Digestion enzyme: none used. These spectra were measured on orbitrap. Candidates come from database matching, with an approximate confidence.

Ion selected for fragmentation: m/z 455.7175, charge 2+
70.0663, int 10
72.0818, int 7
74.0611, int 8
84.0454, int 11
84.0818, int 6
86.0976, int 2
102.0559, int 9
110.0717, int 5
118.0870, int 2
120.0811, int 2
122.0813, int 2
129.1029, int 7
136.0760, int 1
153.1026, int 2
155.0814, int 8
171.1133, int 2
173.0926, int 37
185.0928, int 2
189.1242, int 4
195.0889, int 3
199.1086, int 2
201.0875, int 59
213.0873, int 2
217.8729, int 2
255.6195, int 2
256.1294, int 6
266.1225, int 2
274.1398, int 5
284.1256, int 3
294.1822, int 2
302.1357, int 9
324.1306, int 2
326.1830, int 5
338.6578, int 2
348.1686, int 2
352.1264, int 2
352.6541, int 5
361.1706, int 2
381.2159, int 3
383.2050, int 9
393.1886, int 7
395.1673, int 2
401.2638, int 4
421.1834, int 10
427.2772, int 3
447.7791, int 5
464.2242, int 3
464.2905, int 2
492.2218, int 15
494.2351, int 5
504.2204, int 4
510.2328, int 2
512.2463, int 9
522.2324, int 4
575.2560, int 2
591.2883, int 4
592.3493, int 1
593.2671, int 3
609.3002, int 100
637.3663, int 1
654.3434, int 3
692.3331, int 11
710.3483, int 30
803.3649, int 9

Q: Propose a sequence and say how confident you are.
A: AETPEGHAV (prob. 0.99)

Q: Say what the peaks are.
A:
118.09  y1 +V
189.12  y2 +A
326.18  y3 +H
383.21  y4 +G
512.25  y5 +E
609.30  y6 +P
710.35  y7 +T
201.09  b2 +AE
302.14  b3 +T
171.11  y2-18
494.24  y5-18
591.29  y6-18
692.33  y7-18
284.13  b3-18
352.65  b7-18^2+
173.09  a2
274.14  a3
195.09  internal GH
199.11  internal TP
324.13  internal EGH
395.17  internal EGHA
421.18  internal PEGH
492.22  internal PEGHA
70.07  imm. P
72.08  imm. V
74.06  imm. T
84.05  imm. E-18
102.06  imm. E
110.07  imm. H

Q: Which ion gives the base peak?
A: The ion y6 gives the peak at m/z 609.3002; it corresponds to the last 6 residues (PEGHAV), charge 1+.

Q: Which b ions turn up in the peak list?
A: b2 and b3.

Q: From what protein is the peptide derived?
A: DNA-directed RNA polymerase II subunit RPB2 (POLR2B, P30876), residues 512 to 520.

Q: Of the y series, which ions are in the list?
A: y1, y2, y3, y4, y5, y6 and y7.